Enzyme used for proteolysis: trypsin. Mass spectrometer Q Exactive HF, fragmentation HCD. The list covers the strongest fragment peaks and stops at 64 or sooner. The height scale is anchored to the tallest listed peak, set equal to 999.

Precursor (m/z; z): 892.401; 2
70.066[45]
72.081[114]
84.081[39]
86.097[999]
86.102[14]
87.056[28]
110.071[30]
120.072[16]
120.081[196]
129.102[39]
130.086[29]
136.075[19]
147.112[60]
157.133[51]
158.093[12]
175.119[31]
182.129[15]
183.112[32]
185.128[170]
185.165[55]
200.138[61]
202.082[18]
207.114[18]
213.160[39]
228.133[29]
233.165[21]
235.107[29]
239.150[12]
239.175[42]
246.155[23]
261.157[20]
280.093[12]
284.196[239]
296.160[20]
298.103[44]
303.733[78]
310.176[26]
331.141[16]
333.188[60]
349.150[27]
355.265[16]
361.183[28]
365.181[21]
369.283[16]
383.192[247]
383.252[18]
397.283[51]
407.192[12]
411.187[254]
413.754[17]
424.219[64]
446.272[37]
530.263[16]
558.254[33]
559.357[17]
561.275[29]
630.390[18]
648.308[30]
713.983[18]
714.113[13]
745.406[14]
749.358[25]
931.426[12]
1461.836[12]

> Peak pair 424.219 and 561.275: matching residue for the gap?
For a gap of 137.056, the match is histidine (H), with residue mass 137.059.

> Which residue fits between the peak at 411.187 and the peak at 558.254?
The spacing comes out at 147.067. That corresponds to phenylalanine (F), residue mass 147.068.

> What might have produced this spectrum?
(-17.03)-QDALFSNFETSHNYK
Assignment confidence: 99%

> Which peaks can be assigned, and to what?
86.097 [immonium L/I] | 411.187 [b4] | 383.192 [a4] | 120.081 [immonium F] | 424.219 [y3] | 147.112 [y1] | 298.103 [b3] | 129.102 [y1-18] | 84.081 [immonium K-17] | 558.254 [b5] | 110.071 [immonium H] | 648.308 [y5] | 130.086 [y1-17] | 561.275 [y4] | 235.107 [FS internal] | 87.056 [immonium N] | 349.150 [FSN internal] | 310.176 [y2] | 749.358 [y6] | 233.165 [LF-28 internal] | 261.157 [LF internal] | 136.075 [immonium Y] | 202.082 [SN internal] | 207.114 [FS-28 internal] | 331.141 [FSN-18 internal] | 530.263 [a5] | 407.192 [y3-17] | 280.093 [b3-18]
Probable co-eluting peptide: ALVIVDEGNQNALLSAR/2 at m/z 891.99, with 175.119 [y1] | 185.128 [b2] | 246.155 [y2] | 284.196 [b3] | 333.188 [y3] | 397.283 [b4] | 446.272 [y4] | 559.357 [y5] | 630.390 [y6]